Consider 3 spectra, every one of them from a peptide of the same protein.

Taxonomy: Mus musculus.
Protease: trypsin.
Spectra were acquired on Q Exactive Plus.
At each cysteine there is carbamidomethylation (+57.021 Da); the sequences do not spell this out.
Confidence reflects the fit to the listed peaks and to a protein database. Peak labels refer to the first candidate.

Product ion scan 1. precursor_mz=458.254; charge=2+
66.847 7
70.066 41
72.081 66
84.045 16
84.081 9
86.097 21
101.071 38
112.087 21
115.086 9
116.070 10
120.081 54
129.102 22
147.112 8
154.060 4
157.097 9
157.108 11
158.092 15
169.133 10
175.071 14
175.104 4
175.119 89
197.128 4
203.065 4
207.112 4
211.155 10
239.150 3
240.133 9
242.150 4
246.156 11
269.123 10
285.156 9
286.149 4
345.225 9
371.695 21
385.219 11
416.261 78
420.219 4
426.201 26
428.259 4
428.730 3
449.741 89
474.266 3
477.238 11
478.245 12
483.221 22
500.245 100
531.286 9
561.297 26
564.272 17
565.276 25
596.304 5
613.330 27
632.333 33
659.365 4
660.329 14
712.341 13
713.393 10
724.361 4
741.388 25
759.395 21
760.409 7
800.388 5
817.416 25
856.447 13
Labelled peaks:
175.119  y1 +R
416.261  y3 +LQ
531.286  y4 +D
660.329  y5 +E
759.395  y6 +V
385.219  b3 +RVE
500.245  b4 +D
613.330  b5 +L
741.388  b6 +Q
157.108  y1-H2O
158.092  y1-NH3
286.149  y2-NH3
239.150  b2-NH3
483.221  b4-NH3
596.304  b5-NH3
724.361  b6-NH3
713.393  a6
449.741  precursor-NH3²⁺
242.150  internal-LQ
72.081  imm V
84.045  imm E-H2O
86.097  imm L/I
101.071  imm Q
112.087  imm R-NH3
Peptide: RVEDLQR - 99%

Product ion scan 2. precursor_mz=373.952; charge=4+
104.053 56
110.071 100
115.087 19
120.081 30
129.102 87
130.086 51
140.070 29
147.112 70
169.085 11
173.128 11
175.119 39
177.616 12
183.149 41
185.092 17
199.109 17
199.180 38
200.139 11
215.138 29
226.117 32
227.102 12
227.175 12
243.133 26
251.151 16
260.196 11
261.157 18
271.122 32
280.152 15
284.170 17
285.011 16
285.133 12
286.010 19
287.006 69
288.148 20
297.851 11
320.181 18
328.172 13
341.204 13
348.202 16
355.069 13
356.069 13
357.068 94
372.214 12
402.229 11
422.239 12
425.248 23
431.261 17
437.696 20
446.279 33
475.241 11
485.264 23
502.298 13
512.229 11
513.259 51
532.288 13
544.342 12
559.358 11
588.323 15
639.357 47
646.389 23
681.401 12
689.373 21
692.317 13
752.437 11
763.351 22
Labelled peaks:
147.112  y1 +K
260.196  y2 +L
502.298  y4 +QN
639.357  y5 +H
320.181  y5²⁺
752.437  y6 +I
425.248  y7²⁺ +P
288.148  b2 +MR
513.259  b4 +PQ
129.102  y1-H2O
130.086  y1-NH3
485.264  y4-NH3
271.122  b2-NH3
348.202  internal-PIH
104.053  imm M
110.071  imm H
Peptide: MRPQMPIHQNLK - 99%

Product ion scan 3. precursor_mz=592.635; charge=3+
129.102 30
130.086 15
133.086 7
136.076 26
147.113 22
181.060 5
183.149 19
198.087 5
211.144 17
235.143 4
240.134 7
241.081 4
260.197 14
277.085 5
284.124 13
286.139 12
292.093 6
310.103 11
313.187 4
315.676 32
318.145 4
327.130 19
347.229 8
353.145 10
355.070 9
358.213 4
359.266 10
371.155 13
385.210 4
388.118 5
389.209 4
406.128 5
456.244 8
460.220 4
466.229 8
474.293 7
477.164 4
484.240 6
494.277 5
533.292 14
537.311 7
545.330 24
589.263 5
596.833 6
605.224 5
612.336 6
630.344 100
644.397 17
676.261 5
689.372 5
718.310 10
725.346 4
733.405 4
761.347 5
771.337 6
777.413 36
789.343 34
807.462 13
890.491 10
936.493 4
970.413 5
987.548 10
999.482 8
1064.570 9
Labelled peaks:
147.113  y1 +K
260.197  y2 +I
347.229  y3 +S
533.292  y5 +GE
630.344  y6 +P
315.676  y6²⁺
777.413  y7 +F
389.209  y7²⁺
890.491  y8 +L
987.548  y9 +P
494.277  y9²⁺
313.187  b3 +LAQ
460.220  b4 +M(ox)
589.263  b5 +E
718.310  b6 +E
789.343  b7 +A
999.482  b9 +PL
129.102  y1-H2O
130.086  y1-NH3
612.336  y6-H2O
725.346  b7-CH4SO
771.337  b7-H2O
761.347  a7
183.149  internal-PL-CO
211.144  internal-PL
277.085  internal-M(ox)E
284.124  internal-PGE
358.213  internal-PLF
371.155  internal-PGES
388.118  internal-M(ox)EE-H2O
406.128  internal-M(ox)EE
477.164  internal-M(ox)EEA
484.240  internal-PGESI
Peptide: LAQM(ox)EEAPLFPGESIK - 99%

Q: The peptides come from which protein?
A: Phosphatidylinositol-3-phosphate phosphatase MTMR1 (Mtmr1, Q9Z2C4).

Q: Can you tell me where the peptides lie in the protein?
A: LAQMEEAPLFPGESIK (96-111), MRPQMPIHQNLK (612-623), RVEDLQR (635-641).

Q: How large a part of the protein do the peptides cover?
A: 35/669 residues (5%).